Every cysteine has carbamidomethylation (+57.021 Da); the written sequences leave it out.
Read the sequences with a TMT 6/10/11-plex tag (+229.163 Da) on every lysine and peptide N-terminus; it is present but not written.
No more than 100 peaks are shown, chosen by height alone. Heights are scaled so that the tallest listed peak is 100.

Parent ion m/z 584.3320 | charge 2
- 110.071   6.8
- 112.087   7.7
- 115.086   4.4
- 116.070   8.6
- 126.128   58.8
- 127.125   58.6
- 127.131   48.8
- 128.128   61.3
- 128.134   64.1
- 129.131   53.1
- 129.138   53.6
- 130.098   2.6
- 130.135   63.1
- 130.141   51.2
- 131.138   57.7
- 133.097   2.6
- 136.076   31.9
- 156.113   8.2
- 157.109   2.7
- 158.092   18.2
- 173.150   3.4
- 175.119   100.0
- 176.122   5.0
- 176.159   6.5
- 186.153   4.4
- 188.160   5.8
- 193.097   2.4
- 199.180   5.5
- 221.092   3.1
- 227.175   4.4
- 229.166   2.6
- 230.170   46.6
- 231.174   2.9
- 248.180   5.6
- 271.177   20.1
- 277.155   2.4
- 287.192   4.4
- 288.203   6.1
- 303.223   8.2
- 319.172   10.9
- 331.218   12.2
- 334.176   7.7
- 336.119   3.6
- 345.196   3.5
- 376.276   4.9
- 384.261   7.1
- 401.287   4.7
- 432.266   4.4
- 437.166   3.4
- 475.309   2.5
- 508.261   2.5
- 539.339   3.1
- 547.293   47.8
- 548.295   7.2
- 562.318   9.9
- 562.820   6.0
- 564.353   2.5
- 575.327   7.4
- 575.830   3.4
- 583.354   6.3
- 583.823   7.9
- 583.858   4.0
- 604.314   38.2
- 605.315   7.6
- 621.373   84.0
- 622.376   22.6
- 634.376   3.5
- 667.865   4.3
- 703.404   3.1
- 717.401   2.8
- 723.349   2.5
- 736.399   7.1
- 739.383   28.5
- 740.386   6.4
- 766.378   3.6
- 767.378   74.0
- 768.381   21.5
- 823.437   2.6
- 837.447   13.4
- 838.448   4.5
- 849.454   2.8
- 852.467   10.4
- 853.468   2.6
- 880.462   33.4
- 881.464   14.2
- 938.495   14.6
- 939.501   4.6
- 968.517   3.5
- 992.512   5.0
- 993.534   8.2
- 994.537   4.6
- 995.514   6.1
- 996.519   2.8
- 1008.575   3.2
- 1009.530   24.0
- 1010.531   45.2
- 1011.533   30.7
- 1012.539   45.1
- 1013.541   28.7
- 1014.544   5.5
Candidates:
#1 TTDGYLLR | 99%
Mods: only the fixed ones
Formula: C49[13C]4H87N12[15N]O16
Monoisotopic mass: 1166.6498 Da
Precursor error: -0.3 ppm
Bonds covered: 7 of 7
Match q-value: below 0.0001
Measured neutral mass: 1166.649 Da
Ion assignments: 175.119 (y1) | 288.203 (y2) | 401.287 (y3) | 564.353 (y4) | 621.373 (y5) | 736.399 (y6) | 837.447 (y7) | 331.218 (b1) | 432.266 (b2) | 547.293 (b3) | 604.314 (b4) | 767.378 (b5) | 880.462 (b6) | 157.109 (y1-H2O) | 158.092 (y1-NH3) | 271.177 (y2-NH3) | 384.261 (y3-NH3) | 303.223 (a1) | 739.383 (a5) | 852.467 (a6) | 575.327 (p-H2O^2+) | 193.097 (internal-GY-CO) | 199.180 (internal-LL-CO) | 221.092 (internal-GY) | 227.175 (internal-LL) | 277.155 (internal-YL) | 334.176 (internal-GYL) | 336.119 (internal-DGY) | 437.166 (internal-TDGY) | 112.087 (R-NH3 immonium) | 136.076 (Y immonium) | 230.170 (tag ion) | 126.128 (reporter ion) | 127.125 (reporter ion) | 127.131 (reporter ion) | 128.128 (reporter ion) | 128.134 (reporter ion) | 129.131 (reporter ion) | 129.138 (reporter ion) | 130.135 (reporter ion) | 130.141 (reporter ion) | 131.138 (reporter ion) | 176.122 (y1 13C) | 231.174 (tag ion 13C) | 548.295 (b3 13C) | 575.830 (p-H2O^2+ 13C) | 605.315 (b4 13C) | 622.376 (y5 13C) | 740.386 (a5 13C) | 768.381 (b5 13C) | 838.448 (y7 13C) | 853.468 (a6 13C) | 881.464 (b6 13C)

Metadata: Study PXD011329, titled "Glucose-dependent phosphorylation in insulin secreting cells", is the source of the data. This sample is of Rattus norvegicus origin. Conditions of this sample: strain: INS-1E; material: cell lysate; medium: Krebs-Ringer bicarbonate HEPES buffer; multiplexed conditions: high glucose 16.7 mM and low glucose 2.5 mM at 5, 30 and 60 min. The peptides result from digestion with trypsin. Instrument | LTQ Orbitrap Elite.